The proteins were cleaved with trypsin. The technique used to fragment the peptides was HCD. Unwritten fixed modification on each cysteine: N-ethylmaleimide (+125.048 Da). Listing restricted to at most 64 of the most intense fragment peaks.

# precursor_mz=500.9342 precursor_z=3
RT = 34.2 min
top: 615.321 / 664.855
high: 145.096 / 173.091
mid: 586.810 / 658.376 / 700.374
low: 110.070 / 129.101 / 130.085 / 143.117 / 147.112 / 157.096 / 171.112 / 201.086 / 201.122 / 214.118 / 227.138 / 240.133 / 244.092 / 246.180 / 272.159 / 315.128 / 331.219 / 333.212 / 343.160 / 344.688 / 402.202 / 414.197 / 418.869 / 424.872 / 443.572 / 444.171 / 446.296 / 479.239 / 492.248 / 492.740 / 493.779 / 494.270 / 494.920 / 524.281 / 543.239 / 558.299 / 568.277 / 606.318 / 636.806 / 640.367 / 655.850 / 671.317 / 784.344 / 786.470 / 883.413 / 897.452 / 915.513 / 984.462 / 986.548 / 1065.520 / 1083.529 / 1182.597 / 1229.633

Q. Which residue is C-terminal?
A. The residue is lysine (K).

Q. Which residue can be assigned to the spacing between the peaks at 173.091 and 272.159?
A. Gap of 99.068 observed, consistent with residue mass 99.068 for valine (V).

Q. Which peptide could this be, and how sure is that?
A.
#1 TAVGGEAEKPDLSVK (0.99)

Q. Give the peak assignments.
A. y_1+ at 147.112, y_2+ at 246.180, y_3+ at 333.212, y_4+ at 446.296, y_6+ at 658.376, y_7+ at 786.470, y_8+ at 915.513, y_9+ at 986.548, y_9++ at 493.779, y_10++ at 558.299, y_11++ at 586.810, y_12+ at 1229.633, y_12++ at 615.321, y_13++ at 664.855, y_13+++ at 443.572, y_14++ at 700.374, b_2+ at 173.091, b_3+ at 272.159, y_1-H2O+ at 129.101, y_1-NH3+ at 130.085, y_6-H2O+ at 640.367, y_12-H2O++ at 606.318, y_13-H2O++ at 655.850, a_2+ at 145.096, int. AV-CO at 143.117, int. VG at 157.096, int. AV at 171.112, int. EA at 201.086, int. LS at 201.122, int. VGG at 214.118, int. GGE at 244.092, int. GGEA at 315.128, int. VGGE at 343.160